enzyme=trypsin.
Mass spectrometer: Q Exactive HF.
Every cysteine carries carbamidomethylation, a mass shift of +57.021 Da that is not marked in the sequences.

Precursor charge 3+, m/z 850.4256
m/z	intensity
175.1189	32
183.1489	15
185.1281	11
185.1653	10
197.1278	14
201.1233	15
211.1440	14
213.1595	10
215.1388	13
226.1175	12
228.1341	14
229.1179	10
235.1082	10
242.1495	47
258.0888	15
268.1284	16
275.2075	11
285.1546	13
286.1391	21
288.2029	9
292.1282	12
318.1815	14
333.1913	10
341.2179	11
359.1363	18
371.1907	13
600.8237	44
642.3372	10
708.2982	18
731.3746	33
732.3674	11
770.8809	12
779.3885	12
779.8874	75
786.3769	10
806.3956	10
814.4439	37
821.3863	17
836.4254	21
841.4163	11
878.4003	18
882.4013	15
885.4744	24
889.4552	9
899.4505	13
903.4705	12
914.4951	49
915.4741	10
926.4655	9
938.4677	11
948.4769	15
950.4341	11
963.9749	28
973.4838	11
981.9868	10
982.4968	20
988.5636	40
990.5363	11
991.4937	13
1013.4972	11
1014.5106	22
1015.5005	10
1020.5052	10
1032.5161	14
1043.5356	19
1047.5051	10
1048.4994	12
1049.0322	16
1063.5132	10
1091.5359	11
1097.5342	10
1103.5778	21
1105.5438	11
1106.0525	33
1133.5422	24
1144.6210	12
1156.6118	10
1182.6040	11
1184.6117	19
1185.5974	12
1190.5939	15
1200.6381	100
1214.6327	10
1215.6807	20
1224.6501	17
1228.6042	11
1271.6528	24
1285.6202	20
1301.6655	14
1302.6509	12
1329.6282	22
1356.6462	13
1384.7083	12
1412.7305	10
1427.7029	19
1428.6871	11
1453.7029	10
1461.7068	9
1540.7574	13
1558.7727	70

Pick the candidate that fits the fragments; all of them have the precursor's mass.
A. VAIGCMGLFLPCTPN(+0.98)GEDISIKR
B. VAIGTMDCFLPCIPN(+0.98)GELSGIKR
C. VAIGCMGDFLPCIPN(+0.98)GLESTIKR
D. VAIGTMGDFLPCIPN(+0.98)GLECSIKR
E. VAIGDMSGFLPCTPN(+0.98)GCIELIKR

Option E, VAIGDMSGFLPCTPN(+0.98)GCIELIKR. Ion matches (b and y): 4 for A, 3 for B, 3 for C, 3 for D and 18 for E.

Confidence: 98%
Interpreted peaks: 175.1189 [y1] | 988.5636 [y8] | 1103.5778 [y9] | 1200.6381 [y10] | 600.8237 [y10^2] | 1301.6655 [y11] | 1461.7068 [y12] | 731.3746 [y12^2] | 1558.7727 [y13] | 779.8874 [y13^2] | 836.4254 [y14^2] | 938.4677 [y16^2] | 981.9868 [y17^2] | 1047.5051 [y18^2] | 1133.5422 [y20^2] | 341.2179 [b4] | 878.4003 [b9] | 991.4937 [b10] | 914.4951 [y7-17] | 642.3372 [y11-18^2] | 1540.7574 [y13-18] | 770.8809 [y13-18^2] | 973.4838 [b10-18] | 1428.6871 [b14-18] | 242.1495 [int AIG] | 286.1391 [int IGD] | 292.1282 [int SGF] | 318.1815 [int GFL] | 359.1363 [int PCT] | 982.4968 [y17^2 iso1]